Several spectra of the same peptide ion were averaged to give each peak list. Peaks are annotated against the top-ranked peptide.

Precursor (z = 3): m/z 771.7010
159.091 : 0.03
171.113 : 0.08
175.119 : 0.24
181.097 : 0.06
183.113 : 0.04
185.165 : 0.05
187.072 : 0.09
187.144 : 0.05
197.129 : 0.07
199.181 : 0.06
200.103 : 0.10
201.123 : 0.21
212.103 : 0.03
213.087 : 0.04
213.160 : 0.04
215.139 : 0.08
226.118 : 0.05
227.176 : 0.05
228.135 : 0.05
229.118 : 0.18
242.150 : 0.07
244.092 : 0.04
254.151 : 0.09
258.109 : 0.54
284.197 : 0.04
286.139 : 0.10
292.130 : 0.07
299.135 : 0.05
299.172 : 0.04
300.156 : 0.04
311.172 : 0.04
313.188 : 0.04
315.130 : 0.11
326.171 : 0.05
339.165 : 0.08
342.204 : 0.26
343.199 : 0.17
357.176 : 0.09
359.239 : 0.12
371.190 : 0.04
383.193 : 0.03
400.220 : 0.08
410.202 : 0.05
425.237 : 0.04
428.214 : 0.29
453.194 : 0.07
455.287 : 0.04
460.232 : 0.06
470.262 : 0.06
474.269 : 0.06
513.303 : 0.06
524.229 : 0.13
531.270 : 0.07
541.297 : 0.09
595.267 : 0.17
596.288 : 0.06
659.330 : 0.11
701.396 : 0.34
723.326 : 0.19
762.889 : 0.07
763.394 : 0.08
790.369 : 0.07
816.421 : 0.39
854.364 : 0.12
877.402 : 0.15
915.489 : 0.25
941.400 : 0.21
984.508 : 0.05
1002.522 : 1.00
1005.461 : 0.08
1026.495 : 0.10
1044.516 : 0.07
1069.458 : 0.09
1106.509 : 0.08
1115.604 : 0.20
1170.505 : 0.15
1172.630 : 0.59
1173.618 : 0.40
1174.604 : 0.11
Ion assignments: 175.119: y(1), 453.194: y(3), 524.229: y(4), 595.267: y(5), 723.326: y(6), 854.364: y(7), 941.400: y(8), 1069.458: y(9), 1170.505: y(10), 229.118: b(2), 342.204: b(3), 455.287: b(4), 1044.516: b(11), 460.232: y(4)-CH4SO, 531.270: y(5)-CH4SO, 659.330: y(6)-CH4SO, 790.369: y(7)-CH4SO, 877.402: y(8)-CH4SO, 1005.461: y(9)-CH4SO, 1106.509: y(10)-CH4SO, 1026.495: b(11)-H2O, 201.123: a(2), 228.135: internal GAV, 400.220: internal AVTQ
Match: IDLLTDSGTGAVTQSMQAAMM[+15.9949]R (50%) or IDLLTDSGTGAVTQSMQAAM[+15.9949]MR (50%)
Positional isomers that this scan does not fully resolve.
Protein: Tryptophanase (tnaA, P0A853)
Species: Escherichia coli

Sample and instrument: Sample origin: Escherichia coli. Ions fragmented via HCD.